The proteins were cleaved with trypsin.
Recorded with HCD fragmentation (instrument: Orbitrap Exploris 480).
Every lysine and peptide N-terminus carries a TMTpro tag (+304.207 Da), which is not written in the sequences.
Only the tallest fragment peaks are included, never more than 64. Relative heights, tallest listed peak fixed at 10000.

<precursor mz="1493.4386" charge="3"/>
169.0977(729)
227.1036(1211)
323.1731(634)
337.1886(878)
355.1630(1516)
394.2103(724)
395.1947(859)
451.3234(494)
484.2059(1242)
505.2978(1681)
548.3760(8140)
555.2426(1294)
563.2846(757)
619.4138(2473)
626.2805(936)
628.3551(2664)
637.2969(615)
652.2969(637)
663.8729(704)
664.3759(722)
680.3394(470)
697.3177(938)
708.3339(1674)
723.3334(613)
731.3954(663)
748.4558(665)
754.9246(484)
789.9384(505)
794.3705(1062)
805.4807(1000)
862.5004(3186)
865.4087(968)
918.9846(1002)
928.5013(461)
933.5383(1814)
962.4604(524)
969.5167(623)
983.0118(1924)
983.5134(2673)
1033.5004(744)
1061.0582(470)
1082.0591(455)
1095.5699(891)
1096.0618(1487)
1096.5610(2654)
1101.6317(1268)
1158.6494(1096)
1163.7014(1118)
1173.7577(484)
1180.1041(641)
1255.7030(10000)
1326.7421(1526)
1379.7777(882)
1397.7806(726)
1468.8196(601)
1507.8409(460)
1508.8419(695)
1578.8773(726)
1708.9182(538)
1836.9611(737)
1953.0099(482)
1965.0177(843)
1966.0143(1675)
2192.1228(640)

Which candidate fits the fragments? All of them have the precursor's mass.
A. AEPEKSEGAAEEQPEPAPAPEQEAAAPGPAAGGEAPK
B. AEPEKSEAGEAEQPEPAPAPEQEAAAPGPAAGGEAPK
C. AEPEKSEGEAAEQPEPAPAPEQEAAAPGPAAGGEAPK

A, i.e. AEPEKSEGAAEEQPEPAPAPEQEAAAPGPAAGGEAPK. Matching b and y ions: 28 for A, 26 for B and 25 for C.

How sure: 0.98
Ions assigned: 1255.7030 (y11) | 548.3760 (y2) | 862.5004 (y6) | 983.5134 (b13(2+) iso1) | 628.3551 (y11(2+)) | 1096.5610 (b15(2+) iso1) | 619.4138 (y3) | 983.0118 (b13(2+)) | 933.5383 (y7) | 505.2978 (b2) | 1966.0143 (b13 iso1) | 1326.7421 (y12) | 355.1630 (int. EQP) | 1096.0618 (b15(2+)) | 555.2426 (int. PEQEA) | 1101.6317 (y9) | 484.2059 (int. EEQP) | 227.1036 (int. EP) | 1163.7014 (b5) | 1158.6494 (y10) | 918.9846 (b12(2+)) | 805.4807 (y5) | 626.2805 (int. PEQEAA) | 1379.7777 (b7) | 337.1886 (int. PAPA) | 395.1947 (int. PEPA) | 1965.0177 (b13) | 563.2846 (int. PEPAPA) | 1836.9611 (b12) | 169.0977 (int. PA) | 1397.7806 (y13) | 1578.8773 (b10) | 394.2103 (int. PGPAA) | 664.3759 (y12(2+) iso1) | 663.8729 (y12(2+)) | 1508.8419 (b9 iso1) | 748.4558 (y4) | 731.3954 (b4) | 1180.1041 (b17(2+)) | 652.2969 (int. PAPEQE) | 323.1731 (int. APGP) | 1468.8196 (y14) | 789.9384 (b10(2+)) | 451.3234 (y1) | 1507.8409 (b9)